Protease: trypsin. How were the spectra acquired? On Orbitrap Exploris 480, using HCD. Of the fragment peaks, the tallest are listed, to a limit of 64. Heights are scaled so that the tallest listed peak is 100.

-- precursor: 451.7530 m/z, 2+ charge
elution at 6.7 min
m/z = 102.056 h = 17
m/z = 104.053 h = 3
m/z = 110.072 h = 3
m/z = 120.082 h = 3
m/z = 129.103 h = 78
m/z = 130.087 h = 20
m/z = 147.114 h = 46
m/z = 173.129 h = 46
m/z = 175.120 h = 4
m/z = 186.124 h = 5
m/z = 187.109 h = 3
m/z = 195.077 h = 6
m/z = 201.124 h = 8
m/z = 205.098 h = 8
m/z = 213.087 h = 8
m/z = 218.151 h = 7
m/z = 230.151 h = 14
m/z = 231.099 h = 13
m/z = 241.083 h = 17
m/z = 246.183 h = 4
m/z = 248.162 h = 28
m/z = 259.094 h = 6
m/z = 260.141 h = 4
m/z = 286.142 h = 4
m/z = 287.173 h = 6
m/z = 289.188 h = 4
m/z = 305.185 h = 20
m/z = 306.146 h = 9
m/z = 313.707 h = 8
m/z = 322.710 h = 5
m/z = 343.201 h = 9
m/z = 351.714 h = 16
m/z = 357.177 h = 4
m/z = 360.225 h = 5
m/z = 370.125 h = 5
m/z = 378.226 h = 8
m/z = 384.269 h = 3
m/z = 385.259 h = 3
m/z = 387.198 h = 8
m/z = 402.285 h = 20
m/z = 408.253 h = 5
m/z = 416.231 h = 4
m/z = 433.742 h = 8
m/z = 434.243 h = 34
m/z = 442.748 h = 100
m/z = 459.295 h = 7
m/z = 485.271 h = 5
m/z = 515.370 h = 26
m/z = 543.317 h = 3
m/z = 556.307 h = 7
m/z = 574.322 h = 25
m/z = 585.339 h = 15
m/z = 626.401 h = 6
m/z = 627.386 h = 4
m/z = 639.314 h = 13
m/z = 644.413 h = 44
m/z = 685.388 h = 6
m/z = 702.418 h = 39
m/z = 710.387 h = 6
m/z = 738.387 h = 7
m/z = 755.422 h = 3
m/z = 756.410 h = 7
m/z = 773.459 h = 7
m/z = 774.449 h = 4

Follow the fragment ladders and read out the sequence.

Precursor at m/z 451.7530 and 2+, hence neutral mass 901.491 Da.

From the C-terminus, the y series, with water plus one proton (19.018) as its origin:
y1 147.114: +128.096 = K
y2 246.183: +99.069 = V
y3 402.285: +156.102 = R
y4 515.370: +113.085 = L/I
y5 644.413: +129.043 = E
y6 773.459: +129.046 = E
Going from the last y ion to the whole peptide (MH+): 129.04 = E

It matches EEEIRVK, which is 901.487 Da by calculation. Telling L from I takes more than these masses.

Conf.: 99%
Ion assignments:
y1+ +K	147.114
y2+ +V	246.183
y3+ +R	402.285
y4+ +I	515.370
y5+ +E	644.413
y5++	322.710
y6+ +E	773.459
b2+ +EE	259.094
y1-H2O+	129.103
y1-NH3+	130.087
y3-NH3+	385.259
y5-H2O+	626.401
y5-NH3+	627.386
y5-H2O++	313.707
y6-H2O++	378.226
b2-H2O+	241.083
b3-H2O+	370.125
b5-H2O+	639.314
b6-H2O+	738.387
a1+	102.056
a2+	231.099
p-H2O++	442.748
Probably mixed in: SLKDVAAAK [z=2] - b2+ 201.124, y2+ 218.151, y3+ 289.188, y4+ 360.225, y5+ 459.295, b5+ 543.317, y6+ 574.322, b7+ 685.388, y7+ 702.418